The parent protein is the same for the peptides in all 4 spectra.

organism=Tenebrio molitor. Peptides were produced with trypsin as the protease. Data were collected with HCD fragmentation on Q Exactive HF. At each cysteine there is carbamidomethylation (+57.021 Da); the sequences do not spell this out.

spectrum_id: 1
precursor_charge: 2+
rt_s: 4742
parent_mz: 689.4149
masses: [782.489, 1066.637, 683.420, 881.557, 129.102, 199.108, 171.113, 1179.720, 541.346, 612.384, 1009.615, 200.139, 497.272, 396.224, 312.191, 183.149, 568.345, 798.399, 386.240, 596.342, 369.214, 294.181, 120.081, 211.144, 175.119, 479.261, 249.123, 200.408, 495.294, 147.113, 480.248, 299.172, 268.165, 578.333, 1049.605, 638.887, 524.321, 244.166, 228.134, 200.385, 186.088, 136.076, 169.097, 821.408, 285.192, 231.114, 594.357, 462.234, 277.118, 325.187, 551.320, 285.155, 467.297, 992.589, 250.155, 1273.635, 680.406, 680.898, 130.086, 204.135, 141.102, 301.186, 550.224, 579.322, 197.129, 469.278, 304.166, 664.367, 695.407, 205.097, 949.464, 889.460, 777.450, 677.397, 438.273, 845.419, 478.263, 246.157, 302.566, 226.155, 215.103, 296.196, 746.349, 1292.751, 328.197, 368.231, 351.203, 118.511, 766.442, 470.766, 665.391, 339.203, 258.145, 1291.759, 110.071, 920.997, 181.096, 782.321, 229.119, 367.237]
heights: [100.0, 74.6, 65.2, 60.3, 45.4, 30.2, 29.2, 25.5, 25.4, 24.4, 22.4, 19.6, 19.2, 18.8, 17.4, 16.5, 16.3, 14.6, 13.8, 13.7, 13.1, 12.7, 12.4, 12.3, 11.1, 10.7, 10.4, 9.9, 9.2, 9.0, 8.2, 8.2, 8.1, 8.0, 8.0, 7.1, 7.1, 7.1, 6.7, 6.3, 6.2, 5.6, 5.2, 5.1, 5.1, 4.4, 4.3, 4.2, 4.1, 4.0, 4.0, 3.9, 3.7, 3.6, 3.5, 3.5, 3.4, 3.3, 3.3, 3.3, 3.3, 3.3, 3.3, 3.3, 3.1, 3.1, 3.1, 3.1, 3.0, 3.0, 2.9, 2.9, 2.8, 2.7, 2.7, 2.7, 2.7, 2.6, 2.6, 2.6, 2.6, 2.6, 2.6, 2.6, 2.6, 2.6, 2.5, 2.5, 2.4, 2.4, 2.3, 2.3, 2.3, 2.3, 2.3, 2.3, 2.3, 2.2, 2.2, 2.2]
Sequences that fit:
1. TPLGQVVAAPVVAR	99%
Annotation: internal AP-CO at 141.10; internal AP at 169.10; a2 at 171.11; y1 at 175.12; b2-H2O at 181.10; internal PL-CO at 183.15; internal GQ at 186.09; internal PV at 197.13; b2 at 199.11; internal QV-CO at 200.14; internal PL at 211.14; internal QV at 228.13; y2 at 246.16; internal PLG at 268.17; internal GQV at 285.16; b3-H2O at 294.18; internal PVV at 296.20; internal LGQ at 299.17; b3 at 312.19; y3-NH3 at 328.20; internal VAAP at 339.20; b4-H2O at 351.20; internal APVV at 367.24; b4 at 369.21; internal PLGQ at 396.22; a5 at 469.28; b5-H2O at 479.26; b5-NH3 at 480.25; internal PLGQV at 495.29; b5 at 497.27; y5-NH3 at 524.32; y5 at 541.35; a6 at 568.35; b6-H2O at 578.33; internal PLGQVV at 594.36; b6 at 596.34; y6 at 612.38; y13²⁺ at 638.89; b7-H2O at 677.40; precursor-H2O²⁺ at 680.41; precursor-NH3²⁺ at 680.90; y7 at 683.42; b7 at 695.41; b8 at 766.44; y8 at 782.49; y9 at 881.56; y10-NH3 at 992.59; y10 at 1009.62; y11-NH3 at 1049.61; y11 at 1066.64; y12 at 1179.72

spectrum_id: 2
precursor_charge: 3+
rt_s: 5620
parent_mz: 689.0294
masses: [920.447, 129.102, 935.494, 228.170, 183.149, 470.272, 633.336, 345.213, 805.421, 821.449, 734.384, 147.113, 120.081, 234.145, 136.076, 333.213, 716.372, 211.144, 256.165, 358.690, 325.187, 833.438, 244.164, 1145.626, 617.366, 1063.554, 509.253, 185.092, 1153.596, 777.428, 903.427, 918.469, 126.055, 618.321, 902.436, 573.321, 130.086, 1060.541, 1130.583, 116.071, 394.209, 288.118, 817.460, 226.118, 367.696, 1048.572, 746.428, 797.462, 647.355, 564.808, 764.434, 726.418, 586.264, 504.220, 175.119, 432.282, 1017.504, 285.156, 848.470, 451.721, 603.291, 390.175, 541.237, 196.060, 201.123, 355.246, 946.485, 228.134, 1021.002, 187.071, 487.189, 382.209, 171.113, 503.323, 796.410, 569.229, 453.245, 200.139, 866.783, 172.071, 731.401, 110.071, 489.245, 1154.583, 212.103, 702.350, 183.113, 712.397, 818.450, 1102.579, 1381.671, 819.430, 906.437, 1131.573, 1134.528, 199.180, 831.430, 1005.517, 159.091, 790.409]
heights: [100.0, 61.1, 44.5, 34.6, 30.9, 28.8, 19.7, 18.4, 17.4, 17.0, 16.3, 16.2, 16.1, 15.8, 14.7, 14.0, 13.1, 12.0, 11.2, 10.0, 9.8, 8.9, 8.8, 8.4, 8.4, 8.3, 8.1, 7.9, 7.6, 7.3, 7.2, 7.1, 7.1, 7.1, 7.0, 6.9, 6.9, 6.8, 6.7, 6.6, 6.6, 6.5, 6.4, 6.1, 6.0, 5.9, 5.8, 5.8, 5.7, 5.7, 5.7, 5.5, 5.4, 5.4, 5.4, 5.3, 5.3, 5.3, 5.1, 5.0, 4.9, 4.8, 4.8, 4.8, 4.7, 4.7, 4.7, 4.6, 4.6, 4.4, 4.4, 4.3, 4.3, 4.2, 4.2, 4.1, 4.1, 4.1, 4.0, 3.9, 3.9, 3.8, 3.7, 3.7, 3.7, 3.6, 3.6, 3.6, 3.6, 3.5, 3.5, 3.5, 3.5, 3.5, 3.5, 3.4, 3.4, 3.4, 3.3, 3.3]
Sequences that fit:
1. RVVDYTADPINGFNAVVSK	99%
Annotation: b2-NH3²⁺ at 120.08; y1-H2O at 129.10; y1-NH3 at 130.09; imm(Y) at 136.08; y1 at 147.11; internal AV at 171.11; internal NG at 172.07; internal PI-CO at 183.15; internal AD at 187.07; internal IN-CO at 200.14; internal PI at 211.14; internal IN at 228.13; y2 at 234.15; internal ING at 285.16; internal TAD at 288.12; internal PIN at 325.19; y3 at 333.21; b3 at 355.25; b6-H2O²⁺ at 358.69; b6²⁺ at 367.70; internal PING at 382.21; internal GFNA at 390.18; b7-H2O²⁺ at 394.21; y4 at 432.28; b8-H2O²⁺ at 451.72; b4-NH3 at 453.25; b4 at 470.27; y5 at 503.32; b9²⁺ at 509.25; y11-NH3²⁺ at 564.81; y11²⁺ at 573.32; y6 at 617.37; b5 at 633.34; b6-H2O at 716.37; b6 at 734.38; y7-H2O at 746.43; y7 at 764.43; a7 at 777.43; b7 at 805.42; y8 at 821.45; b8-H2O at 902.44; b8-NH3 at 903.43; y9-NH3 at 918.47; b8 at 920.45; y9 at 935.49; y18-NH3²⁺ at 946.49; b9 at 1017.50; y10 at 1048.57; b10 at 1130.58; y11 at 1145.63

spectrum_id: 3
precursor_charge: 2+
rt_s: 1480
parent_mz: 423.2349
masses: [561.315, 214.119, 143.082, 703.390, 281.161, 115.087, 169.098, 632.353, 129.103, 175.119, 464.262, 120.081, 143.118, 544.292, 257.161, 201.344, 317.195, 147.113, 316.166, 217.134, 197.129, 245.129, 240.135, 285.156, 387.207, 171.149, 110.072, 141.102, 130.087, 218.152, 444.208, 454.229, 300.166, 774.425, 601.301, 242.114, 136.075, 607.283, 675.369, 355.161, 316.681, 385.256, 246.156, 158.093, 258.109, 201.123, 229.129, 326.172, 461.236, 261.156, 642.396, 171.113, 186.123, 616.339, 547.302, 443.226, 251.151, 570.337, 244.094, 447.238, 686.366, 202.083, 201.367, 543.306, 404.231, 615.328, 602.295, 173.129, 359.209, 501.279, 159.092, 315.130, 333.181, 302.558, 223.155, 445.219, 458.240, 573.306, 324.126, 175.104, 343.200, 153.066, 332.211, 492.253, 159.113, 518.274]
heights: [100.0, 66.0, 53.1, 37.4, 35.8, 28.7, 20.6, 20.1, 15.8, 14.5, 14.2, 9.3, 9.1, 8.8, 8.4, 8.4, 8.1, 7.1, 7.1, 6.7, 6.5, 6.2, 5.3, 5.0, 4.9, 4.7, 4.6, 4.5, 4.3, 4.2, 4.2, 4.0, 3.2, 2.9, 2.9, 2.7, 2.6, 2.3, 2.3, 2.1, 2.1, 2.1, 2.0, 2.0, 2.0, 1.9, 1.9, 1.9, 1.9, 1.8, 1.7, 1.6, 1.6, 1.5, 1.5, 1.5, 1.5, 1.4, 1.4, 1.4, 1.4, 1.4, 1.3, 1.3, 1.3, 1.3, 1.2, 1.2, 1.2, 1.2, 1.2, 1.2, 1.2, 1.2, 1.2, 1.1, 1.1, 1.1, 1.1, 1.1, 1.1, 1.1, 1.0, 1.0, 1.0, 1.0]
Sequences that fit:
1. AAAAPFAAR	99%
Annotation: a2 at 115.09; imm(F) at 120.08; internal AP-CO at 141.10; b2 at 143.08; y1-NH3 at 158.09; internal AP at 169.10; y1 at 175.12; a3 at 186.12; b3 at 214.12; internal PF-CO at 217.13; y2-NH3 at 229.13; internal AAP at 240.14; internal PF at 245.13; y2 at 246.16; a4 at 257.16; y5²⁺ at 281.16; b4 at 285.16; y3-NH3 at 300.17; internal APF at 316.17; y6²⁺ at 316.68; y3 at 317.20; y4-NH3 at 447.24; y4 at 464.26; y5-NH3 at 544.29; y5 at 561.32; y6-NH3 at 615.33; y6 at 632.35; y7-NH3 at 686.37; y7 at 703.39; y8 at 774.43

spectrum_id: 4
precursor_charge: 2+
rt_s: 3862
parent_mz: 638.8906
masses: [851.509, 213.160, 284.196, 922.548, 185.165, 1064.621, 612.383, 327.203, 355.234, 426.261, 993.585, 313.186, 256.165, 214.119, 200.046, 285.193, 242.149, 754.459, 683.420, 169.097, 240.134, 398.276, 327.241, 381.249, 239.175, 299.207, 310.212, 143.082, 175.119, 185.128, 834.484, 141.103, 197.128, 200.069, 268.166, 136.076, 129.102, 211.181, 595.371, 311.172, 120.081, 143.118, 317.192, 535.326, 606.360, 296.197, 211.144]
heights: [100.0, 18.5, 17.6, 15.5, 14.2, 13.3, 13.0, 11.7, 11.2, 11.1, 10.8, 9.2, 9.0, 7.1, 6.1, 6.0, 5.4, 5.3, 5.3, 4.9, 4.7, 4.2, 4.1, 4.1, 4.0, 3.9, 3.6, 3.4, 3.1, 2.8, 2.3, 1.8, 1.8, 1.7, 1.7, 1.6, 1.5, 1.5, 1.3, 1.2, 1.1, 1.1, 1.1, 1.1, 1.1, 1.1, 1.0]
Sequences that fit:
1. VLAAAPAAPVVAAR	99%
Annotation: internal AP-CO at 141.10; internal AA at 143.08; internal AP at 169.10; y1 at 175.12; internal LA at 185.13; a2 at 185.17; internal PV at 197.13; b2 at 213.16; internal AAA at 214.12; internal AAP at 240.13; internal VAA at 242.15; internal LAA at 256.17; internal APV at 268.17; b3 at 284.20; internal PVV at 296.20; internal AAAP at 311.17; y3 at 317.19; internal LAAA at 327.20; a4 at 327.24; b4 at 355.23; y9²⁺ at 426.26; internal PAAPVV at 535.33; y6 at 612.38; y7 at 683.42; y8 at 754.46; y9-NH3 at 834.48; y9 at 851.51; y10 at 922.55; y11 at 993.59; y12 at 1064.62

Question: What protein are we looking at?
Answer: Uncharacterized protein (GEV33_006682, A0A8J6HK45).

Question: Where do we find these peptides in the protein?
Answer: RVVDYTADPINGFNAVVSK (90-108), TPLGQVVAAPVVAR (109-122), VLAAAPAAPVVAAR (134-147), AAAAPFAAR (148-156).

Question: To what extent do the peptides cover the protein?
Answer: The peptides include 56 of the 225 residues of the protein (25%).